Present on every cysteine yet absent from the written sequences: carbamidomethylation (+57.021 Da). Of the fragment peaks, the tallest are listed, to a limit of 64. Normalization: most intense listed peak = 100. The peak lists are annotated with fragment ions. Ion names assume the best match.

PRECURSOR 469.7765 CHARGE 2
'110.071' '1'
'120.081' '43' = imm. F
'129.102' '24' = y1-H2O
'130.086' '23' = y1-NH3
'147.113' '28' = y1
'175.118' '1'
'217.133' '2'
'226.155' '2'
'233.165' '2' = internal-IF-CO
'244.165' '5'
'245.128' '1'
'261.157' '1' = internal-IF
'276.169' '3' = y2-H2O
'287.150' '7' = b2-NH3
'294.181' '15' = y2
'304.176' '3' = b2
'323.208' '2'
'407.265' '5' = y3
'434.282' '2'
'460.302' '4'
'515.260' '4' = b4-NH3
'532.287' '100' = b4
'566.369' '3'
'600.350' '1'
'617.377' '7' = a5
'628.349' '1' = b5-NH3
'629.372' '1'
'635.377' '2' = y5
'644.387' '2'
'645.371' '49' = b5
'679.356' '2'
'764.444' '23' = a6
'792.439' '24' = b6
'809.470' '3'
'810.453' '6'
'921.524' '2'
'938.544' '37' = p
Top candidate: FRLDIFK
Reliability: strong
PTMs: none; Chemical formula: C46H71N11O10; Error: -0.1 ppm; Explained intensity: 91%; Cleavages seen: 4 of 6; Neutral mass: 937.538 Da; Order not shown by the fragments: F1-R2, L3-D4

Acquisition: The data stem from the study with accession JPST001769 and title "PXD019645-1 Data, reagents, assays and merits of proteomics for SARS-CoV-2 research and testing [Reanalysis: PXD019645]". Digestion enzyme: trypsin. The peptides were measured on Orbitrap Fusion Lumos.